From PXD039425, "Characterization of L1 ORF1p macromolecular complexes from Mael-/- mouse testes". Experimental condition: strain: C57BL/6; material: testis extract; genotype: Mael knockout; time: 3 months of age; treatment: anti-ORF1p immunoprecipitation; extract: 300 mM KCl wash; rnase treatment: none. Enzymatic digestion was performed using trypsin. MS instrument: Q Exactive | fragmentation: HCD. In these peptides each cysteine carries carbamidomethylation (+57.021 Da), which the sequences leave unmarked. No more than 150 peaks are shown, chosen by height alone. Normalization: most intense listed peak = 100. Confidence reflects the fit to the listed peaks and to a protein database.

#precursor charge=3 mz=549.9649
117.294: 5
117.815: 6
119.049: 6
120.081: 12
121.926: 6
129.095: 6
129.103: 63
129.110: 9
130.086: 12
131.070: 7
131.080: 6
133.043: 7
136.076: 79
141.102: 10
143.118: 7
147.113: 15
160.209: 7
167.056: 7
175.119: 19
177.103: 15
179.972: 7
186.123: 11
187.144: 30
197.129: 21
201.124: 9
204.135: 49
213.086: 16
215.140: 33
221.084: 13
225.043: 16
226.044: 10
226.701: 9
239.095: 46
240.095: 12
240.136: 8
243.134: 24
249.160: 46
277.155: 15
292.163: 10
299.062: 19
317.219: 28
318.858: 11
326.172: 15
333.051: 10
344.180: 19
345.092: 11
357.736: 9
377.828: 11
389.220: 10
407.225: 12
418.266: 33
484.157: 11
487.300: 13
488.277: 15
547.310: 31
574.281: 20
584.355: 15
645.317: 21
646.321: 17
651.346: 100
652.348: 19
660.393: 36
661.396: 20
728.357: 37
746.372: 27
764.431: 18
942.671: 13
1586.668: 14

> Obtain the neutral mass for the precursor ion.
It is 1646.873 Da, since (m/z − 1.00728) × 3 gives that value.

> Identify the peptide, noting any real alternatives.
KTQSEATLEIETLGK
Est. probability: 0.99

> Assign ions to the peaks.
129.103 → y1-H2O
130.086 → y1-NH3
147.113 → y1
186.123 → y2-H2O
201.124 → y4-NH3++
204.135 → y2
317.219 → y3
326.172 → internal-TLE-H2O
344.180 → internal-TLE
418.266 → y4
547.310 → y5
574.281 → b5
645.317 → b6
646.321 → b6 isotope
660.393 → y6
661.396 → y6 isotope
728.357 → b7-H2O
746.372 → b7